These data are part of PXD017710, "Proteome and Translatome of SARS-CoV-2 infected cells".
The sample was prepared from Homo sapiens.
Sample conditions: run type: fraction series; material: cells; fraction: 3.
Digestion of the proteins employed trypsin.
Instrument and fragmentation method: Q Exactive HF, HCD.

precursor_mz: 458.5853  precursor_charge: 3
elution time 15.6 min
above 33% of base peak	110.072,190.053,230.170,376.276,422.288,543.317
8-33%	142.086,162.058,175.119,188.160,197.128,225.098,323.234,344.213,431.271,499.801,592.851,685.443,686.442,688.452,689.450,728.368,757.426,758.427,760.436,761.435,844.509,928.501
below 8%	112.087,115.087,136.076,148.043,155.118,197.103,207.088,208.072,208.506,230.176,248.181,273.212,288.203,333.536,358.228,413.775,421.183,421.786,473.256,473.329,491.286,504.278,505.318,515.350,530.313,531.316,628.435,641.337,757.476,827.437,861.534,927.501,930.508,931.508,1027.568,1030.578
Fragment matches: H immonium 110.072, R-NH3 immonium 112.087, a1 162.058, b1 190.053, tag ion 230.170, y3^2+ 323.234, y6^3+ 333.536, y1 376.276, y5^2+ 431.271, y6-NH3^2+ 491.286, y6^2+ 499.801, y2-NH3 515.350, y7^2+ 543.317, y8^2+ 592.851, y3-NH3 628.435, y4-NH3 757.476, y5-NH3 844.509, y5 861.534
Assignment: [+42.0106]-M[+15.9949]VSHSELRK[+229.1629] - very strong, 99%
Modified residues: acetylation on the N-terminus, oxidation on M1 and a TMT 6/10/11-plex tag on K9; Calculated monoisotopic mass: 1372.7336 Da; Share of listed intensity explained: 47%; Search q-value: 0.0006; Source protein: Phosphoserine phosphatase (PSPH, P78330); Location: 1-9; Precursor neutral mass: 1372.734 Da; Residues the ladder does not order: S5-E6, L7-R8